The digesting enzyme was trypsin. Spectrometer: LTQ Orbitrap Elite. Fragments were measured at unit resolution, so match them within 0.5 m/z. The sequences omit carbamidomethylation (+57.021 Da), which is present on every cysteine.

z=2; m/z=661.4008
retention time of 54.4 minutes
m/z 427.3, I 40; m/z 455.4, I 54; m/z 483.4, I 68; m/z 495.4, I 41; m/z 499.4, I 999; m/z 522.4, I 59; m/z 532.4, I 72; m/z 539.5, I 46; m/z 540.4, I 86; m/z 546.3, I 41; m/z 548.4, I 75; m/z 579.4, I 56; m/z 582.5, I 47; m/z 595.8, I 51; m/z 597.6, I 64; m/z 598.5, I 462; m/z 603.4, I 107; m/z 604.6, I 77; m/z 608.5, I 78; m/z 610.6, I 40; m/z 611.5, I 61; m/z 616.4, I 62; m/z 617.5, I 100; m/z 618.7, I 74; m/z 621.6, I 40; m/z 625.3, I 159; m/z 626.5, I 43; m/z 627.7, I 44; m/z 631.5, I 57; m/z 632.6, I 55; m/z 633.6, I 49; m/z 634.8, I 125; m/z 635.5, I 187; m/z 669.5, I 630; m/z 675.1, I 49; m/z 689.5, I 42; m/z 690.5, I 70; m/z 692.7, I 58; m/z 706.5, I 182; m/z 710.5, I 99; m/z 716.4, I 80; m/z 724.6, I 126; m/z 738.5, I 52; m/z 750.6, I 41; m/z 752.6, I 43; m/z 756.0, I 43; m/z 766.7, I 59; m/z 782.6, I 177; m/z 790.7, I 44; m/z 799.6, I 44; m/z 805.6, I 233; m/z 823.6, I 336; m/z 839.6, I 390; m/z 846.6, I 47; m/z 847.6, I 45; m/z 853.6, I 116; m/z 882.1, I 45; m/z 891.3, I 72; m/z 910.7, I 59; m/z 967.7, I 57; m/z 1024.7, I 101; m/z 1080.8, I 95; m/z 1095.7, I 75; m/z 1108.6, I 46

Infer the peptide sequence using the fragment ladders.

A neutral mass of 1320.787 Da follows from the precursor at m/z 661.4008 with charge 2+.

y ladder, starting at 19.018 for water plus a proton, read from the C-terminus:
y ion 499.4: +480.4 = residues not identified by this step
y ion 598.5: +99.1 = V
y ion 669.5: +71.0 = A
y ion 782.6: +113.1 = L/I
y ion 839.6: +57.0 = G
y ion 910.7: +71.1 = A
y ion 967.7: +57.0 = G
y ion 1024.7: +57.0 = G
y ion 1095.7: +71.0 = A
From: last y ion; to: whole peptide (MH+); difference: 226.1 = a gap that fits E + P, or L/I + L/I (order open)

The b ladder begins at 1.007 (a proton) and is read from the N-terminus:
b ion 483.4: +482.4 = residues not identified by this step
b ion 540.4: +57.0 = G
b ion 724.6: +184.2 = a gap that fits A + L/I, or P + S (order open)
b ion 823.6: +99.0 = V
Step from the last b ion to MH+ less water: 480.2 = residues not identified by this step

These steps get as far as <226.1>AGGAGLAV<480.4>, leaving the gaps open. L stands for leucine or isoleucine, which have the same mass.

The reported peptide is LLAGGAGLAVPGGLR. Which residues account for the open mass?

The gap of 226.1 is LL, calculated 226.168.
The gap of 480.4 is PGGLR, calculated 480.281.
Whole peptide: calculated 1320.788 Da, measured 1320.787.

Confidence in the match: 0.99
Peak assignments: 499.4 -> y5; 669.5 -> y7; 598.5 -> y6; 839.6 -> y9; 823.6 -> b10; 805.6 -> b10-H2O; 635.5 -> b8-H2O; 706.5 -> b9-H2O; 782.6 -> y8; 724.6 -> b9; 1024.7 -> y12; 540.4 -> b7; 1095.7 -> y13; 483.4 -> b6; 910.7 -> y10; 522.4 -> b7-H2O; 967.7 -> y11; 455.4 -> a6